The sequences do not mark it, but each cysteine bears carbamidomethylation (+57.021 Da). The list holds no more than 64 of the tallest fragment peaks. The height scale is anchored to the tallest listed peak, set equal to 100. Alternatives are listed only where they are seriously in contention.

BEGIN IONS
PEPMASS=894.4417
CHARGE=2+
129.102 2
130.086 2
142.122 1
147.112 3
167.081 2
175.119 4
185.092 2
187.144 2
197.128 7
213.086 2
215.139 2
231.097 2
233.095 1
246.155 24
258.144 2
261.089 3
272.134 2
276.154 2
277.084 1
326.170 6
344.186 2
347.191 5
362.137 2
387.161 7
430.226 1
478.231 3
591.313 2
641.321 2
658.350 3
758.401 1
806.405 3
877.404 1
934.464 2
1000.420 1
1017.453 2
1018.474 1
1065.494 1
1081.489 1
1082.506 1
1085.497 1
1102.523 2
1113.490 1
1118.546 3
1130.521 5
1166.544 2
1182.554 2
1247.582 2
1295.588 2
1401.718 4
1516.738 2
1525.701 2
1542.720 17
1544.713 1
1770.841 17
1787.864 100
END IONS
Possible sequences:
1. RDDNSGQMLLPLSDAR (probable)
Monoisotopic mass: 1786.8632 Da
Bonds covered: 5 of 15
Labelled peaks:
175.12 y1
246.16 y2
272.13 b2
387.16 b3
641.32 y6-NH3
658.35 y6
1000.42 b9-NH3
1102.52 a10
1113.49 b10-NH3
1130.52 b10
1401.72 y13
1516.74 y14
1525.70 b14-NH3
1542.72 b14
1787.86 precursor

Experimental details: The sample originates from Rattus norvegicus. Recorded for this sample: material: bone marrow mesenchymal stem cells (lysate); pull-down: anti-IPO7 antibody; extract: immunoprecipitate. Proteins were proteolysed with trypsin. The measurements were made on Q Exactive. Fragment peaks have been charge-reduced to 1+ wherever their charge could be determined.